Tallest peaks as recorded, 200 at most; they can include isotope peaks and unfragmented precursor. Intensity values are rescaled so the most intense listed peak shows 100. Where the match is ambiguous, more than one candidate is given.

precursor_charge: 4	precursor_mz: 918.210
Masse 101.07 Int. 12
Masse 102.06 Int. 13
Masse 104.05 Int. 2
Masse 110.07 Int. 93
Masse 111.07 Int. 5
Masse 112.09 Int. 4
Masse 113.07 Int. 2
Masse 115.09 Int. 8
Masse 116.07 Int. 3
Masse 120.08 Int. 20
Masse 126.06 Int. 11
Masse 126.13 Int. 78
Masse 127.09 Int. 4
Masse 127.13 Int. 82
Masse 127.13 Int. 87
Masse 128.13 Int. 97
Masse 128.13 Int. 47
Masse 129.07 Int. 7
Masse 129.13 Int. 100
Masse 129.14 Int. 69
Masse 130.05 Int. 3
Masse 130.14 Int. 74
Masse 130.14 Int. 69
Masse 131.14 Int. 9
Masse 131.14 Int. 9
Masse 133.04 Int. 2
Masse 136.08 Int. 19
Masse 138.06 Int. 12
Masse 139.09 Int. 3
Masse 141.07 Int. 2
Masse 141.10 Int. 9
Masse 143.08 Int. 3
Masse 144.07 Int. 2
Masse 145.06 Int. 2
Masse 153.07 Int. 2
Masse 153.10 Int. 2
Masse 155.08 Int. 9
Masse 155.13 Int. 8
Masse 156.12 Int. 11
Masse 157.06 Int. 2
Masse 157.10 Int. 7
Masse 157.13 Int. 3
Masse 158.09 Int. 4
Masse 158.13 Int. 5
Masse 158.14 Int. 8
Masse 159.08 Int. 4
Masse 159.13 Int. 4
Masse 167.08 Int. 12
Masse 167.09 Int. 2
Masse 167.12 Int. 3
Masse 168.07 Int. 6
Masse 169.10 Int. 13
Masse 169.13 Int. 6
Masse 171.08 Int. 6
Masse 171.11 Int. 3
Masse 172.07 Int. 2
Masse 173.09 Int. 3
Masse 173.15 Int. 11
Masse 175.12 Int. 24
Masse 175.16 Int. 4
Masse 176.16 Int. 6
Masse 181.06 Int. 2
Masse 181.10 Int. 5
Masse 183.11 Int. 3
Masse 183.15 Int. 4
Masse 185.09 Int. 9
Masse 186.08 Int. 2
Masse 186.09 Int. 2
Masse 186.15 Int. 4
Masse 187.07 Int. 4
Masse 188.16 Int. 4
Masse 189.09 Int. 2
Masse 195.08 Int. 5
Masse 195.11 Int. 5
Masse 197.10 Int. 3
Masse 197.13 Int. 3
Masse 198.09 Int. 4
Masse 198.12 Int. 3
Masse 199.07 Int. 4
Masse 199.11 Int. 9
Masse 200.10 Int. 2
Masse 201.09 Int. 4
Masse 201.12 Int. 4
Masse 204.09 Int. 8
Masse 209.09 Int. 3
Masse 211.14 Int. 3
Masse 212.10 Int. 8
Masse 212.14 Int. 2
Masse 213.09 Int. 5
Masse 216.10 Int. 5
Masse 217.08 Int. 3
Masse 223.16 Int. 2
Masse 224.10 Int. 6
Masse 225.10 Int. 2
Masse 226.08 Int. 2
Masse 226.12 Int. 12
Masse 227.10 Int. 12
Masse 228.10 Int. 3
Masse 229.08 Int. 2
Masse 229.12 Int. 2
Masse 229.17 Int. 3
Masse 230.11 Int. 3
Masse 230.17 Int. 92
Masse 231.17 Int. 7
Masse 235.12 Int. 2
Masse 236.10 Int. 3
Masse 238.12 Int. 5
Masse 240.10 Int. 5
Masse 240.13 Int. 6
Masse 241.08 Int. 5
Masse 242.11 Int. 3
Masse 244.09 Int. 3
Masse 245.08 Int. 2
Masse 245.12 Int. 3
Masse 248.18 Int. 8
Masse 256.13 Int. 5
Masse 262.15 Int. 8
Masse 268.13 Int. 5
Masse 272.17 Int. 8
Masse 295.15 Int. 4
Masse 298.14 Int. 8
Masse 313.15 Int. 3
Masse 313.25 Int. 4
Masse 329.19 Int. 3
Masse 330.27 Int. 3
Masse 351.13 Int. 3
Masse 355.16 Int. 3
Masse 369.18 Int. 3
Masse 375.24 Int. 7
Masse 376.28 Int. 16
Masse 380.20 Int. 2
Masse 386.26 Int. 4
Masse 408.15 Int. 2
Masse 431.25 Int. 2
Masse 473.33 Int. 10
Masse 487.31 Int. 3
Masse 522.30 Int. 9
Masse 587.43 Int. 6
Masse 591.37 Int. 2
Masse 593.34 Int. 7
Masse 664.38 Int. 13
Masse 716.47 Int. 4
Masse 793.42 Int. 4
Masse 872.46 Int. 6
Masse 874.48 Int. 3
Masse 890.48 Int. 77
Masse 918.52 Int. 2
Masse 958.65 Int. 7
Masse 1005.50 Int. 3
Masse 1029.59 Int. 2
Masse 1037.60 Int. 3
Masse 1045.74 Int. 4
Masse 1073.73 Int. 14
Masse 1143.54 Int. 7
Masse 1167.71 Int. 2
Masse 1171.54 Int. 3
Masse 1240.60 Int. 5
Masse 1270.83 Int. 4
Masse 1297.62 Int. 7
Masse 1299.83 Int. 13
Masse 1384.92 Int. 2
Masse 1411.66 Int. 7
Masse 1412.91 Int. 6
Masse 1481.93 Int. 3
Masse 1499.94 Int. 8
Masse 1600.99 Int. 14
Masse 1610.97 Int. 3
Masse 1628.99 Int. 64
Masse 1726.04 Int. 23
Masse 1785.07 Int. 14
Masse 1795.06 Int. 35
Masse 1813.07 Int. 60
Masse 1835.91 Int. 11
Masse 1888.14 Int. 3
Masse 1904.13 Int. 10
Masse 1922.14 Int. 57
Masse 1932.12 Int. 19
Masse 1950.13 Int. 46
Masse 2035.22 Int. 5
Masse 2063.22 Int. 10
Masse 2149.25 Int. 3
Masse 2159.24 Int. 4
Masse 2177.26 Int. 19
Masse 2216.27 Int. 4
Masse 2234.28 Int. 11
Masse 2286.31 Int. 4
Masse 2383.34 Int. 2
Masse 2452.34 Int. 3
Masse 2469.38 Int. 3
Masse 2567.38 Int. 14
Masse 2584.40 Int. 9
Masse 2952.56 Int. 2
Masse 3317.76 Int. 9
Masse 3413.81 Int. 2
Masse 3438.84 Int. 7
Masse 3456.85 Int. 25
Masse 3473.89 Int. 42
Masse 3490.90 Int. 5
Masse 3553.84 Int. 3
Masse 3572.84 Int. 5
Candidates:
- [+229.1629]-K[+229.1629]EK[+229.1629]PELSEPSHLNGPS[+79.9663]S[+79.9663]DPEAAFLSR (almost certain, 99%)
PTMs: a TMT 6/10/11-plex tag on the N-terminus, a TMT 6/10/11-plex tag on K1, a TMT 6/10/11-plex tag on K3, phosphorylation on S16 and phosphorylation on S17 | Molecular formula: C146[13C]12H254N37[15N]3O55P2 | Calculated monoisotopic mass: 3668.8097 Da | Matched intensity: 72% | Cleavages seen: 22 of 25 | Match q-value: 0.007 | Protein match: Serine/threonine-protein kinase WNK1 (WNK1, Q9H4A3) | Position in protein: 1996-2021 | Species: Homo sapiens | Order taken from the database: P4-E5, P15-S17
Peak annotations: 102.06 is immonium E | 110.07 is immonium H | 111.07 is immonium H isotope | 112.09 is immonium R-NH3 | 115.09 is int AA-CO | 120.08 is immonium F | 126.13 is reporter | 127.09 is int GP-CO | 127.13 is reporter | 127.13 is reporter | 128.13 is reporter | 128.13 is reporter | 129.13 is reporter | 129.14 is reporter | 130.14 is reporter | 130.14 is reporter | 131.14 is reporter | 131.14 is reporter | 143.08 is int AA | 155.08 is int GP | 157.10 is int PS-CO | 158.09 is y1-NH3 | 167.08 is int PS-H2O | 172.07 is int NG | 173.09 is int EA-CO | 175.12 is y1 | 183.11 is int LS-H2O | 185.09 is int PS | 189.09 is int SE-CO | 197.10 is int SH-CO | 199.07 is int SE-H2O | 199.11 is int PE-CO | 201.09 is int EA | 201.12 is int LS | 209.09 is int PE-H2O | 213.09 is int DP | 217.08 is int SE | 225.10 is int SH | 227.10 is int PE | 230.17 is whole tag | 231.17 is whole tag isotope | 245.12 is y2-NH3 | 262.15 is y2 | 298.14 is int PEA | 369.18 is int PEAA | 375.24 is y3 | 487.31 is int EK[+229.1629] | 522.30 is y4 | 587.43 is b1 | 593.34 is y5 | 664.38 is y6 | 716.47 is b2 | 793.42 is y7 | 872.46 is y8-H2O | 890.48 is y8 | 1005.50 is y9 | 1045.74 is a3 | 1073.73 is b3 | 1299.83 is b5 | 1384.92 is a6 | 1412.91 is b6 | 1481.93 is b7-H2O | 1499.94 is b7 | 1600.99 is a8 | 1610.97 is b8-H2O | 1628.99 is b8 | 1726.04 is b9 | 1785.07 is a10 | 1795.06 is b10-H2O | 1813.07 is b10 | 1922.14 is a11 | 1932.12 is b11-H2O | 1950.13 is b11 | 2035.22 is a12 | 2063.22 is b12 | 2149.25 is a13 | 2159.24 is b13-H2O | 2177.26 is b13 | 2216.27 is b14-H2O | 2234.28 is b14

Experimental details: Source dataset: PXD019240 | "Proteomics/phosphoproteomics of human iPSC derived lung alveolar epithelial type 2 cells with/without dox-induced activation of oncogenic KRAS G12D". Organism(s): Homo sapiens. Recorded for this sample: strain: iPSC line with NKX2-1 GFP and SFTPC tdTomato reporters; material: iPSC-derived alveolar epithelial type 2 cells; genotype: doxycycline-inducible KRAS G12D in AAVS1; extract: phosphopeptide enrichment; tmt mix: doxycycline vs vehicle. The digest was prepared with trypsin. The measurements were made on Q Exactive HF-X. Peaks come from MaxQuant's processed lists, in which most multiply charged fragments are given as 1+.